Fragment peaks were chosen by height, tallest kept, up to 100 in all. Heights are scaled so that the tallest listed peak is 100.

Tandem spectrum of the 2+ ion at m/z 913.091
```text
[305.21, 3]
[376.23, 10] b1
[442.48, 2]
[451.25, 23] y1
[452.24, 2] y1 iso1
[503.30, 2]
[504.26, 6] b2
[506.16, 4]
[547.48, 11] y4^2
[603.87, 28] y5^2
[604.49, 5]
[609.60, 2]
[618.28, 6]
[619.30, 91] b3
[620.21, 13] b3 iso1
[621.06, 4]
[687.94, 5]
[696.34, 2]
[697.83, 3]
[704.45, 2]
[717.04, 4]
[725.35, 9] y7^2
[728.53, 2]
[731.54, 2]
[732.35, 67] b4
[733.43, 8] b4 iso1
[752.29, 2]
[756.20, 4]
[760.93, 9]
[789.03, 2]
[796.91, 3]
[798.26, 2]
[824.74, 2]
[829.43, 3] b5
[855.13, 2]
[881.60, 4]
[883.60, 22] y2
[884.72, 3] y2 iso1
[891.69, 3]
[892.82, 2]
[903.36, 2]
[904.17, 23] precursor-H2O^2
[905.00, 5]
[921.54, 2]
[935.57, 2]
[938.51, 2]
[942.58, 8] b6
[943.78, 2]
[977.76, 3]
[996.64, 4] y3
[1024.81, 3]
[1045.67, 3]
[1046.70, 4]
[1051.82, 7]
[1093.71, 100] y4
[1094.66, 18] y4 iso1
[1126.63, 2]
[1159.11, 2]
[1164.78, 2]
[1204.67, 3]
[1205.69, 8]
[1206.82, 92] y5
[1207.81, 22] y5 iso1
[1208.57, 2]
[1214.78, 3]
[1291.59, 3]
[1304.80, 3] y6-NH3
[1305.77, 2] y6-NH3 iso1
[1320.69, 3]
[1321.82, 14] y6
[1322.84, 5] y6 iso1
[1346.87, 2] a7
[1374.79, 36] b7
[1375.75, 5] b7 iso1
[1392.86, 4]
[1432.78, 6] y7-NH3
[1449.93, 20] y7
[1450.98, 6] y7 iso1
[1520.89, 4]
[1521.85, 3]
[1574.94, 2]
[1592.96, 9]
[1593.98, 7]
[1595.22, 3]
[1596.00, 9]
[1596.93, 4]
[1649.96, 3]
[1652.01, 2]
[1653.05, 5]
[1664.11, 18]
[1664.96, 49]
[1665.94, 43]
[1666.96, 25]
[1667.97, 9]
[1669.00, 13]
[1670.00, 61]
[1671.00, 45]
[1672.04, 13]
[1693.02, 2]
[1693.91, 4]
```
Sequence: (+304.21)-AQDLPLK(+304.21)K(+304.21)
ID confidence: near certain
Modified residues: a TMTpro tag on the N-terminus, a TMTpro tag on K7 and a TMTpro tag on K8 | Elemental formula: C65[13C]21H148N14[15N]6O21 | Share of listed intensity explained: 58% | Cleavages seen: 7 of 7 | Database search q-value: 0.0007 | Protein match: Extended synaptotagmin-1 (ESYT1, Q9BSJ8) | Species: Homo sapiens

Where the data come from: Sample origin: Homo sapiens. Conditions of this sample: strain: neuroblastoma cell line expressing inducible ALK-BirA*; material: cells; extract: streptavidin pull-down of biotinylated proteins. The proteins had been digested by trypsin. For these measurements the instrument was Orbitrap Fusion Lumos and fragmentation was done by CID. Fragments were measured at unit resolution, so match them within 0.5 m/z.